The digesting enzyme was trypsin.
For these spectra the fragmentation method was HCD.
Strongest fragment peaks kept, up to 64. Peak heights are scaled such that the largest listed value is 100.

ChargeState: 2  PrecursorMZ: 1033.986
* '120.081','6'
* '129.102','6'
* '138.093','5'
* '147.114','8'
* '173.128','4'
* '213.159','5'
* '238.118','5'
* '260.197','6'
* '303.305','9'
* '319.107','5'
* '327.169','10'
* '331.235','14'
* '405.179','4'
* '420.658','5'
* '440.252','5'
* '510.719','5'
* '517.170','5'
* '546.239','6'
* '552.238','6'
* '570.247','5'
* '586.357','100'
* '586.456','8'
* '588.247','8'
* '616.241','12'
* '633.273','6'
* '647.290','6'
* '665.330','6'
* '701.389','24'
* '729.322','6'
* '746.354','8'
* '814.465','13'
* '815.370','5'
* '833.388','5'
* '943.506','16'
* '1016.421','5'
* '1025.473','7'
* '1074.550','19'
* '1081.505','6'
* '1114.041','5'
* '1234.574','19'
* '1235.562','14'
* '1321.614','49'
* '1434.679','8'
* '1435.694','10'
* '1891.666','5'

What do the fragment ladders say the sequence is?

For the precursor at m/z 1033.986 in charge state 2+, the neutral mass is 2065.957 Da.

We read the y series from the C-terminus, starting from water plus a proton (19.018):
y1 147.114: +128.096 = K
y2 260.197: +113.083 = L/I
y3 331.235: +71.038 = A
y ion 586.357: +255.122 = a gap that this step does not resolve
y ion 701.389: +115.032 = D
y ion 814.465: +113.076 = L/I
y ion 943.506: +129.041 = E
y ion 1074.550: +131.044 = M
y ion 1234.574: +160.024 = C(+57.02)
y ion 1321.614: +87.040 = S
y ion 1434.679: +113.065 = L/I
What is left from the last y ion to MH+: 632.29 = a gap that this step does not resolve

The b ions, taken from the N-terminus, build up from a proton (1.007):
b ion 405.179: +404.172 = a gap that this step does not resolve
b ion 633.273: +228.094 = possibly D + L/I, or E + V, or M + P, or N + N (order not shown)
b ion 746.354: +113.081 = L/I
b ion 833.388: +87.034 = S

These singly charged ions give only part of the sequence: [404.172 Da][228.094 Da]LSC[+57.0215]MELD[255.122 Da]ALK. I and L are not distinguished.

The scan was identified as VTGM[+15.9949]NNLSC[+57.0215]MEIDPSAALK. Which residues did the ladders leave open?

404.172 = VTGM[+15.9949] (calculated 404.173)
228.094 = NN (calculated 228.086)
255.122 = PSA (calculated 255.122)
Total: 2065.948 Da calculated, 2065.957 Da from the precursor.

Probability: 99%
Identified fragments: {"147.114": "y(1)+", "260.197": "y(2)+", "331.235": "y(3)+", "586.357": "y(6)+", "701.389": "y(7)+", "814.465": "y(8)+", "943.506": "y(9)+", "1074.550": "y(10)+", "1234.574": "y(11)+", "1321.614": "y(12)+", "1434.679": "y(13)+", "405.179": "b(4)+", "633.273": "b(6)+", "746.354": "b(7)+", "833.388": "b(8)+", "129.102": "y(1)-H2O+", "616.241": "b(6)-NH3+", "729.322": "b(7)-NH3+", "815.370": "b(8)-H2O+", "173.128": "a(2)+", "1025.473": "precursor-NH3++", "319.107": "int GM[+15.9949]N", "327.169": "int PSAA", "440.252": "int PSAAL", "1435.694": "y(13)+ M+1"}